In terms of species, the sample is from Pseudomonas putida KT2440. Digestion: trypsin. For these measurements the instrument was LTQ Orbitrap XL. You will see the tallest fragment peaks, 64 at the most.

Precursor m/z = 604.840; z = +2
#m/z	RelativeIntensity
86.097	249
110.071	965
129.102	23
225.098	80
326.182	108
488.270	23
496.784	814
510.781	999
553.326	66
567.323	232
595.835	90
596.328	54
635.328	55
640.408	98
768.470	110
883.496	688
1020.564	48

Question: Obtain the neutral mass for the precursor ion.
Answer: 1207.665 Da, obtained as 2 × (m/z − 1.00728).

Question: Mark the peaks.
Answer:
326.182: y3 +HLG
640.408: b6
768.470: b7 +Q
883.496: b8 +D
1020.564: b9 +H
510.781: b9++
567.323: b10++ +L
595.835: precursor-H2O++
596.328: precursor-NH3++
86.097: imm L/I
110.071: imm H

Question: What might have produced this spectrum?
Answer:
1) RVLSAIQDHLG 99%

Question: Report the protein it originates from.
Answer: Lipoprotein (PP_1238, Q88NH1), residues 363 to 373.

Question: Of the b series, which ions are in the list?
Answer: b6, b7, b8, b9 and b10.